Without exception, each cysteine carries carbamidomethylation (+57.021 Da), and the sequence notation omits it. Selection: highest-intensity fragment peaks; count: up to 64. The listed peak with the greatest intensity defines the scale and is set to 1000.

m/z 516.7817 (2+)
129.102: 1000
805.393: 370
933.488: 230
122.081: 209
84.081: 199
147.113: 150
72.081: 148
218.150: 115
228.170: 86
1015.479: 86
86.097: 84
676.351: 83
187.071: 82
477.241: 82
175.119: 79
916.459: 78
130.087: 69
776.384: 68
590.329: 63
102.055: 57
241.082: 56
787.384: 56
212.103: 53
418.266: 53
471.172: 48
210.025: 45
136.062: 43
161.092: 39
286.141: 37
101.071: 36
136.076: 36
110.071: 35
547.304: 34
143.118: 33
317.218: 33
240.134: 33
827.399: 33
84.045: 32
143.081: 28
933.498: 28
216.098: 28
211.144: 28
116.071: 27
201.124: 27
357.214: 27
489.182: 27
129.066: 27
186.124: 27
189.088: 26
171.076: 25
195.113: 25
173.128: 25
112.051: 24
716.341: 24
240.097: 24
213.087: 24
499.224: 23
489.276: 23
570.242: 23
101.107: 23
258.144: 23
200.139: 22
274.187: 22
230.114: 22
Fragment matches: imm(V) 72.081; imm(E-H2O) 84.045; imm(K-NH3) 84.081; imm(K) 101.107; imm(E) 102.055; y1-H2O 129.102; y1-NH3 130.087; y1 147.113; y2-H2O 200.139; y2-NH3 201.124; b2-NH3 211.144; y2 218.150; b2 228.170; y3 317.218; b3 357.214; y4 418.266; internal EEET 489.182; y5 547.304; y6 676.351; b6 716.341; y7-H2O 787.384; y7 805.393; y8-NH3 916.459; y8 933.488
Best candidate: VKEEETVAK - near certain, 99%
Modified residues: none
Elemental formula: C44H77N11O17
Monoisotopic mass: 1031.5499 Da
Intensity explained: 63%
Backbone bonds with an ion: 8 of 8
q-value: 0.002
Source protein: Small ribosomal subunit protein eS8A (RPS8A, P0CX39)
Observed mass: 1031.549 Da
Cleavage: one end was not made by the enzyme
Stretches of unproven order: none

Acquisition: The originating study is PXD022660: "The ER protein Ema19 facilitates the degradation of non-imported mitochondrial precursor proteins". The study covers Chlamydomonas reinhardtii and Saccharomyces cerevisiae. Sample details: material: cell lysate; medium: full medium with 2% glucose; extract: GFP-Trap co-immunoprecipitation, on-bead tryptic digest. Proteins were subjected to digestion with trypsin. Mass spectrometer used: Q Exactive HF. Charge deconvolution was applied to those fragments whose charge was readable.